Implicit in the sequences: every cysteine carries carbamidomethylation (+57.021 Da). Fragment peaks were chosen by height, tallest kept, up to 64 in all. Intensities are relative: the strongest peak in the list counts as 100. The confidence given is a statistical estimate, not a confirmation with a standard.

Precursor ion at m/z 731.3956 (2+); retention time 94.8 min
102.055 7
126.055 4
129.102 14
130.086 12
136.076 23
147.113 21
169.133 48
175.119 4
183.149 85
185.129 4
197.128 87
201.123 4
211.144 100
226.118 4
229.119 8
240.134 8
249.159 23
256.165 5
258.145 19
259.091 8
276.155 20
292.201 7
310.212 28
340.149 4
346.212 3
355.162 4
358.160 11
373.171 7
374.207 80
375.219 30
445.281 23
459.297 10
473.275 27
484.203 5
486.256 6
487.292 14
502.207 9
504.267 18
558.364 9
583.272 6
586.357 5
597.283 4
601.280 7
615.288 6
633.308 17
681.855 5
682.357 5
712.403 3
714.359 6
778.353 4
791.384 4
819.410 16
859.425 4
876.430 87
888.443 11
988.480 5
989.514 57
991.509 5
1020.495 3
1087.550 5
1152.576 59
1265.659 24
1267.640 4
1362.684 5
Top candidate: VPLYIGSVEEVEK - near certain, 99%
Elemental formula: C67H108N14O22 | Monoisotopic mass: 1460.7763 Da | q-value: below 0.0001 | Precursor neutral mass: 1460.777 Da | Order not fixed by the main ion series: S7-V8
What each peak is: 102.055 (immonium E), 129.102 (y1-H2O+), 130.086 (y1-NH3+), 136.076 (immonium Y), 147.113 (y1+), 169.133 (a2+), 183.149 (internal PL-CO), 197.128 (b2+), 201.123 (internal VE-CO), 211.144 (internal PL), 229.119 (internal VE), 258.145 (y2-H2O+), 259.091 (internal EE), 276.155 (y2+), 292.201 (b3-H2O+), 310.212 (b3+), 340.149 (internal VEE-H2O), 358.160 (internal VEE), 373.171 (internal GSVE), 374.207 (internal PLY), 375.219 (y3+), 445.281 (a4+), 473.275 (b4+), 486.256 (y4-H2O+), 487.292 (internal PLYI), 504.267 (y4+), 558.364 (a5+), 586.357 (b5+), 633.308 (y5+), 681.855 (y12++), 682.357 (y12++ iso1), 712.403 (b7-H2O+), 714.359 (y6-H2O+), 819.410 (y7+), 876.430 (y8+), 989.514 (y9+), 1152.576 (y10+), 1265.659 (y11+)

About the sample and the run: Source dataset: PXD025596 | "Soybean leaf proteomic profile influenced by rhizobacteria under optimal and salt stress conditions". organism=Glycine max. Sample conditions: material: leaf; setting: growth chamber, vermiculite; time: 28 days after planting. Digested with trypsin. The instrument was Q Exactive HF.